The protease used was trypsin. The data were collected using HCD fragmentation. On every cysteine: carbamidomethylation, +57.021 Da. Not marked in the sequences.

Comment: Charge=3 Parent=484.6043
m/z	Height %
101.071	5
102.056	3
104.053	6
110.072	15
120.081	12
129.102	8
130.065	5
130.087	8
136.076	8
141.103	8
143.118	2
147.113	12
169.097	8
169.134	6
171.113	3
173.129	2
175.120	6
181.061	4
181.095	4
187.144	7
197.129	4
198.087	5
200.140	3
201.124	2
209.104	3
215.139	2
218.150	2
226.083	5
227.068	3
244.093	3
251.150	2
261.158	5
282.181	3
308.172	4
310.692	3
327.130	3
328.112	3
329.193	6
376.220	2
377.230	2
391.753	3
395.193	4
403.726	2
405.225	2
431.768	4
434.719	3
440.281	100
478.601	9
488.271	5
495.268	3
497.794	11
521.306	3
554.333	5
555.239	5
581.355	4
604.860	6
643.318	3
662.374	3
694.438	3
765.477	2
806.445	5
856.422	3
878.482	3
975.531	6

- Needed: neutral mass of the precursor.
  1450.791 Da, the result of (m/z minus 1.00728) times 3.

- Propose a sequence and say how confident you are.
  1. QDTLDPALLRPGR	0.99

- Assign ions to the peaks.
  y8++ = 440.281 | y9++ = 497.794 | precursor-H2O+++ = 478.601 | PA-CO internal = 141.103 | PA internal = 169.097 | TL-CO internal = 187.144 | y3 = 329.193 | y11++ = 604.860 | y1 = 175.120 | a1 = 101.071 | b5-H2O = 555.239 | y10++ = 554.333 | b2-H2O = 226.083 | y8-NH3++ = 431.768 | TL-H2O internal = 197.129 | y5-NH3 = 581.355 | b3-H2O = 327.130 | y12++ = 662.374 | y6-NH3 = 694.438 | PAL internal = 282.181 | b3-NH3 = 328.112 | b2-NH3 = 227.068 | b2 = 244.093 | y7++ = 391.753 | TL internal = 215.139 | y7-NH3 = 765.477

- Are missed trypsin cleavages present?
  Zero missed sites.

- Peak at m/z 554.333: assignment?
  The signal at m/z 554.333 is annotated y10++: the last 10 residues (LDPALLRPGR), charge 2+.

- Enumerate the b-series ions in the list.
  b2.